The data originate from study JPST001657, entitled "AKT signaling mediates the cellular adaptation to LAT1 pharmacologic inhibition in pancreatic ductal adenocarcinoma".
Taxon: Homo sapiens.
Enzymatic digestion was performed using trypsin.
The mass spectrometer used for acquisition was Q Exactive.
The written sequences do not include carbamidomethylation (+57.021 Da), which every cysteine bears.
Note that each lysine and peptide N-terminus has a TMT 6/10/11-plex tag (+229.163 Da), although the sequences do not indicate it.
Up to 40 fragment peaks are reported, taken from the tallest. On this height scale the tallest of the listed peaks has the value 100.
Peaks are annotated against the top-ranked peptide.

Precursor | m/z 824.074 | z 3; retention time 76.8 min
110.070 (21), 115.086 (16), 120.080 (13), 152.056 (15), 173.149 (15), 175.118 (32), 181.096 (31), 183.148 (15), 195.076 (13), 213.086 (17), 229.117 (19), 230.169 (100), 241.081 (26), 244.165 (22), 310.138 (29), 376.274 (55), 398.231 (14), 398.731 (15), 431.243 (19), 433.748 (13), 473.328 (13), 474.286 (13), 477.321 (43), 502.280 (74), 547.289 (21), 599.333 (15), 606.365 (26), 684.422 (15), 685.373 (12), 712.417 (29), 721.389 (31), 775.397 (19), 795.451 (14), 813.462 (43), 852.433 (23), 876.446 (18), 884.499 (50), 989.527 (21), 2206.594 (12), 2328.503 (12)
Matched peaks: y1 +K 376.274, y2 +T 477.321, y3 +E 606.365, y4 +D 721.389, y5 +M 852.433, b2 +SN 431.243, b3 +A 502.280, b4 +P 599.333, b5 +I 712.417, b6 +T 813.462, b7 +A 884.499, b6-H2O 795.451, a3 474.286, a5 684.422, int EV 229.117, tag ion 230.169
Hits:
- SNAPITAPT[Phospho]EVEVMDETK, 0.90
Modified residues: phosphorylation on T9
Molecular formula: C97[13C]8H175N22[15N]2O39PS
Calculated monoisotopic mass: 2469.2116 Da
Explained intensity: 57%
Backbone bonds with an ion: 11 of 17
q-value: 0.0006
Species: Homo sapiens
Measured neutral mass: 2469.200 Da
Stretches of unproven order: S1-N2, P8-V13